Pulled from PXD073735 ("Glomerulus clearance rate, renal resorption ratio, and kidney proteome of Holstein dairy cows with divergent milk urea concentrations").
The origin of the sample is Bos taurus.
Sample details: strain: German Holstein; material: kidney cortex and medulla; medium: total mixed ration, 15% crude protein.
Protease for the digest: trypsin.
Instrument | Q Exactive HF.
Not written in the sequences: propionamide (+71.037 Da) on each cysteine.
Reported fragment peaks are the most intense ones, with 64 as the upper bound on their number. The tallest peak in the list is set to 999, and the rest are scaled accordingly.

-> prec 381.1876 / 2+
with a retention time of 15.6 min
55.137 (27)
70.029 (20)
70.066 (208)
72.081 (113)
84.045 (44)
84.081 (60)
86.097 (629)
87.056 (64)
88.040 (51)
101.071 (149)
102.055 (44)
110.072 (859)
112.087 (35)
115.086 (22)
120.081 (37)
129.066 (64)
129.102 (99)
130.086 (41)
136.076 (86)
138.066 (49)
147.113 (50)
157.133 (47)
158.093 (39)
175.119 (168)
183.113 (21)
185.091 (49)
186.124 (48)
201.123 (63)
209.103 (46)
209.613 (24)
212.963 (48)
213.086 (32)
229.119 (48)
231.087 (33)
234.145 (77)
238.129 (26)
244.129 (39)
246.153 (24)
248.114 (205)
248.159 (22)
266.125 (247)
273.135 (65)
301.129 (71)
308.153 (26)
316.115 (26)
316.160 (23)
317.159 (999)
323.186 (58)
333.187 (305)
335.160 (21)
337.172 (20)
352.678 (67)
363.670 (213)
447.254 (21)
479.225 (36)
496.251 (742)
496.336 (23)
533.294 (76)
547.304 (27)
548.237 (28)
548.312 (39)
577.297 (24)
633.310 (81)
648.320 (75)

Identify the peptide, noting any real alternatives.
{"GAHYSAR": 0.99}

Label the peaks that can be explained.
101.071 a(2); 110.072 imm. H; 112.087 imm. R-17; 129.066 b(2); 136.076 imm. Y; 158.093 y(1)-17; 175.119 y(1); 209.103 AH internal; 238.129 a(3); 246.153 y(2); 248.114 b(3)-18; 266.125 b(3); 273.135 HY-28 internal; 301.129 HY internal; 308.153 y(5)-18^2+; 316.160 y(3)-17; 317.159 y(5)^2+; 333.187 y(3); 352.678 y(6)^2+; 479.225 y(4)-17; 496.251 y(4); 633.310 y(5)

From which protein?
NADH dehydrogenase [ubiquinone] 1 beta subcomplex subunit 10 (NDUFB10, Q02373), residues 147 to 153.

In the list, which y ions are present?
y1, y2, y3, y4, y5 and y6.

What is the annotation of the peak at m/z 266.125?
m/z 266.125 is identified as b(3), representing the first 3 residues (GAH), charge 1+.